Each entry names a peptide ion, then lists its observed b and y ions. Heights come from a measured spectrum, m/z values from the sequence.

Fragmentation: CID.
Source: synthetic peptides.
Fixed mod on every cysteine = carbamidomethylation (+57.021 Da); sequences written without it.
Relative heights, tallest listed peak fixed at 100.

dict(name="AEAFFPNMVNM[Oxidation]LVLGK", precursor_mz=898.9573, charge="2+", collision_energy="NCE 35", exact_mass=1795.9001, mz=[272.124,317.218,416.287,419.193,445.262,529.371,566.261,616.331,663.314,676.406,689.865,763.399,777.357,790.449,798.917,863.439,889.518,908.397,1007.466,1020.558,1121.508,1134.601,1231.654,1268.544,1378.722,1381.628,1480.696,1525.791,1593.780,1596.828,1650.802], h=[2,5,2,5,1,2,12,11,1,2,24,4,2,11,7,1,10,1,4,4,1,4,100,1,15,2,9,1,6,1,1], label=["b3","y3","y4","b4","y8++","y5","b5","y11++","b6","y6","y12++","y13++","b7","y7","y14++","y15++","y8","b8","b9","y9","b10","y10","y11","b11","y12","b12","b13","y13","b14","y14","b15"])

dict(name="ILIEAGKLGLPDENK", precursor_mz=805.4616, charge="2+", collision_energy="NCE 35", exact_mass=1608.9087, mz=[227.175,261.156,340.259,363.231,390.198,443.237,448.284,469.302,505.225,507.285,540.339,553.353,571.314,597.361,602.278,635.836,675.387,692.378,715.362,725.456,732.409,748.920,772.384,838.540,885.468,895.561,1008.645,1013.563,1070.584,1105.698,1141.621,1220.725,1270.664,1349.767,1383.748,1463.810,1496.832], h=[1,6,4,1,15,1,1,7,3,2,20,1,7,8,100,15,3,60,19,14,3,26,82,43,51,15,85,17,53,3,35,21,26,17,12,8,1], label=["b2","y2","b3","b7++","y3","y8++","b9++","b4","y4","y9++","b5","b11++","y11++","b6","y5","y12++","b13++","y13++","y6","b7","b14++","y14++","y7","b8","y8","b9","b10","y9","y10","b11","y11","b12","y12","b13","y13","b14","y14"])

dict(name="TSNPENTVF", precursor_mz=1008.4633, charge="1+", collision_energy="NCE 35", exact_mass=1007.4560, mz=[303.130,366.202,400.183,480.245,529.225,609.288,643.268,706.341,744.316,820.384,843.384,907.416], h=[1,1,1,1,3,1,9,38,18,11,100,1], label=["b3","y3","b4","y4","b5","y5","b6","y6","b7","y7","b8","y8"])